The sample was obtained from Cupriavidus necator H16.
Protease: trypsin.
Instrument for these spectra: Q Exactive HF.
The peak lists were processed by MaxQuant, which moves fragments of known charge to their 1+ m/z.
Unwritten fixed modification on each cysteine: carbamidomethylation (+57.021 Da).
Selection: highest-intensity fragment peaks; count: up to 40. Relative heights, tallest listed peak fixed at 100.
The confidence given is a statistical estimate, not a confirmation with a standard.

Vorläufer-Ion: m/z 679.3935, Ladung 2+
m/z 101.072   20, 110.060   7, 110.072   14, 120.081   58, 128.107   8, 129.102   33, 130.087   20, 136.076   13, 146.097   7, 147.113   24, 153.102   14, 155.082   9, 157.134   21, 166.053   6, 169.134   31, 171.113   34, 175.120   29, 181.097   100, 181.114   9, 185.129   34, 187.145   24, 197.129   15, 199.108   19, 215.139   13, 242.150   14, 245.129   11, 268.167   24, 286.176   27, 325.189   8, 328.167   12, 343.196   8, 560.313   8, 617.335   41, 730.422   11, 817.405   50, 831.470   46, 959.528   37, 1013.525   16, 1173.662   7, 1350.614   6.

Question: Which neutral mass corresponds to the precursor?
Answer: 1356.772 Da, which is the difference m/z − 1.00728 multiplied by 2.

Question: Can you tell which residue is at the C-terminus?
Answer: That is arginine (R).

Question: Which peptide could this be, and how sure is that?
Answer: IATLQTLGGSGALR
Probability correct: 0.99
Other possibilities: -

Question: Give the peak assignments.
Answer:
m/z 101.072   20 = imm(Q), 110.060   7 = ?, 110.072   14 = ?, 120.081   58 = ?, 128.107   8 = ?, 129.102   33 = ?, 130.087   20 = ?, 136.076   13 = ?, 146.097   7 = ?, 147.113   24 = ?, 153.102   14 = ?, 155.082   9 = ?, 157.134   21 = a2+, 166.053   6 = ?, 169.134   31 = ?, 171.113   34 = ?, 175.120   29 = y1+, 181.097   100 = ?, 181.114   9 = ?, 185.129   34 = b2+, 187.145   24 = ?, 197.129   15 = ?, 199.108   19 = ?, 215.139   13 = ?, 242.150   14 = internal GAL, 245.129   11 = ?, 268.167   24 = b3-H2O+, 286.176   27 = b3+, 325.189   8 = internal TLQ-H2O, 328.167   12 = ?, 343.196   8 = internal TLQ, 560.313   8 = y6+, 617.335   41 = y7+, 730.422   11 = y8+, 817.405   50 = ?, 831.470   46 = y9+, 959.528   37 = y10+, 1013.525   16 = ?, 1173.662   7 = y12+, 1350.614   6 = ?.

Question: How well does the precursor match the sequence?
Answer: With a calculated m/z of 679.3935, the error comes to 0.0 ppm.

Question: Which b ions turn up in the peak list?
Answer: b2 and b3.

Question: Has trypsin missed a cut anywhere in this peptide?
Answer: None present.